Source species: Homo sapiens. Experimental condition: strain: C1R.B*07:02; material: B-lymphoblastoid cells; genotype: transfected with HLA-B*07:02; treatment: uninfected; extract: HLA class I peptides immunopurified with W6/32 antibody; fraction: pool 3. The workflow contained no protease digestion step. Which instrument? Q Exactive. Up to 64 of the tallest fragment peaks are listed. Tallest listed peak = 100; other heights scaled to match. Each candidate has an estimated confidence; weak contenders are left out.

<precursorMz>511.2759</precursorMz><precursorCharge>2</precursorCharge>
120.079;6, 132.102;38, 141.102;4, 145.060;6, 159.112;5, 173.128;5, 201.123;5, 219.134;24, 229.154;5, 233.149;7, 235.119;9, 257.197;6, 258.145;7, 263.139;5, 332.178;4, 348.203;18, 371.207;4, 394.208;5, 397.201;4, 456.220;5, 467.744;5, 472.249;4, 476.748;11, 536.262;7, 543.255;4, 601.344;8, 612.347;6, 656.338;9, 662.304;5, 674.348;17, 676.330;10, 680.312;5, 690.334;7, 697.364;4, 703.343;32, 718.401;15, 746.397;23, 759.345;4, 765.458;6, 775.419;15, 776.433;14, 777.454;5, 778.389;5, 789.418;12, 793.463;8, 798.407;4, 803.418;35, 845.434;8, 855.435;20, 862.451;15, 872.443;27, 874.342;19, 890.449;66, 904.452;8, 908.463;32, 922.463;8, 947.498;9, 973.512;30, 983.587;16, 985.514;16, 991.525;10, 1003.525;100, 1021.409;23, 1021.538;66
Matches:
  LPHPGPFGSL (firm, 99%)
Modifications: none
Calculated mass: 1020.5393 Da
Error: -2.0 ppm
Share of listed intensity explained: 47%
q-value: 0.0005
Neutral mass: 1020.537 Da
Order not fixed by the main ion series: P2-H3, P4-F7
Peak annotations: 120.08 immonium F | 132.10 y1 | 201.12 y2-H2O | 219.13 y2 | 258.15 y3-H2O | 348.20 b3 | 397.20 y8-H2O++ | 456.22 int PGPFG | 543.26 int PGPFGS | 656.34 y7-H2O | 674.35 y7 | 718.40 a7 | 746.40 b7 | 775.42 a8 | 803.42 b8 | 862.45 a9 | 872.44 b9-H2O | 890.45 b9 | 908.46 y9 | 1021.54 p